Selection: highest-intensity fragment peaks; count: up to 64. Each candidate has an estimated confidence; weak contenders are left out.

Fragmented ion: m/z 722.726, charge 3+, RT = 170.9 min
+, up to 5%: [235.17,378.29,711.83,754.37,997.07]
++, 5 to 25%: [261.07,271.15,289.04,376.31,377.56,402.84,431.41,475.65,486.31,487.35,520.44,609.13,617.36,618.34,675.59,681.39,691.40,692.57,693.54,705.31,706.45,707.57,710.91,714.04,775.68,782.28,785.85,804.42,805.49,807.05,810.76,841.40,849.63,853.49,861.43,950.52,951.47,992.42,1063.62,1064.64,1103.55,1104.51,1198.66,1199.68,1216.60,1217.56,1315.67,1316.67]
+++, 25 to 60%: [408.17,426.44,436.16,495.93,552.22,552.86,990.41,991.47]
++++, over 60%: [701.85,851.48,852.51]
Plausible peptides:
  [+229.1629]-M[+15.9949]AAGDIGELLVPHMPTIR - very high
Modifications: a TMT 6/10/11-plex tag on the N-terminus and oxidation on M1
Intensity explained: 44%
Bonds covered: 10 of 17
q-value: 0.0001
From protein: Ubiquitin carboxyl-terminal hydrolase 13 (USP13, Q92995)
Stretches of unproven order: M1-D5, P15-R18
Fragment annotation:
- 271.15: y(2)-NH3
- 402.84: b(6)++
- 426.44: y(7)++
- 431.41: b(7)++
- 436.16: y(11)+++
- 486.31: y(4)
- 495.93: b(8)++
- 552.22: b(9)++
- 609.13: b(10)++
- 617.36: y(5)
- 618.34: y(5) 13C
- 691.40: b(5)
- 754.37: y(6)
- 775.68: b(13)++
- 804.42: b(6)
- 841.40: b(14)++
- 851.48: y(7)
- 861.43: b(7)
- 950.52: y(8)
- 990.41: b(8)
- 1063.62: y(9)
- 1103.55: b(9)
- 1198.66: b(10)-H2O
- 1199.68: b(10)-H2O 13C
- 1216.60: b(10)
- 1315.67: b(11)

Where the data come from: Sample source (organism): Homo sapiens. Recorded for this sample: run type: fraction series; strain: Jurkat; material: cells; health: T-cell acute lymphoblastic leukemia cell line; time: 4 hours; tmt channels: vehicle (DMSO) x3, ALV1 1 µM, ALV2 1 µM; fraction: 6. Proteolysis: trypsin. Instrument = Orbitrap Fusion Lumos; fragmentation = CID. Fragment m/z values are accurate only to about 0.5.